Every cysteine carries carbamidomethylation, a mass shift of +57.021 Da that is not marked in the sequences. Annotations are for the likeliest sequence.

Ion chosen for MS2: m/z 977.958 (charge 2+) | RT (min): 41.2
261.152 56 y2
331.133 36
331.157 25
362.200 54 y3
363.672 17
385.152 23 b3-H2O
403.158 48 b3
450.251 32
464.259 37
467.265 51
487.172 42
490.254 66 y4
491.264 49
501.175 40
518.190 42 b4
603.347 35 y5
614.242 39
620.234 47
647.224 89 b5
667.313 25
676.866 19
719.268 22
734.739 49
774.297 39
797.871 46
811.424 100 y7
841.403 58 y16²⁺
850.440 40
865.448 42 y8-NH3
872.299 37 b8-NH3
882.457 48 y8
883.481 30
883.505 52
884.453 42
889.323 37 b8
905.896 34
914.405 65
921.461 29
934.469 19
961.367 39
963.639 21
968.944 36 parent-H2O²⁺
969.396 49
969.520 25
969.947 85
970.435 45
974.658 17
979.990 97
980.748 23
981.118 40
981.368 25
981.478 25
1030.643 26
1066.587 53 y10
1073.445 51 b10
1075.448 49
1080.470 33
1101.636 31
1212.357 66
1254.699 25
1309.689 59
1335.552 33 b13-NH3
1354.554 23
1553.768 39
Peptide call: CIEDEGGQALAHALQTNK
Certainty: almost certain
Molecular formula: C80H131N25O30S
Intensity explained: 34%
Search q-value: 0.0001
Measured neutral mass: 1953.901 Da
Order not shown by the fragments: C1-I2, G6-Q8, A9-L10, H12-A13, N17-K18

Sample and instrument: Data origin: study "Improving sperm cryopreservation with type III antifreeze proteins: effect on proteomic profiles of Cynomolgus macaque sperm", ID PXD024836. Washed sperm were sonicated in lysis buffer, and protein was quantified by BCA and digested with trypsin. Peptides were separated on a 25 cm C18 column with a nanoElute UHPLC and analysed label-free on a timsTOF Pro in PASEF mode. Experimental condition: organism: Macaca fascicularis; material: sperm. The peptides come from proteins digested with trypsin. Spectra from timsTOF Pro.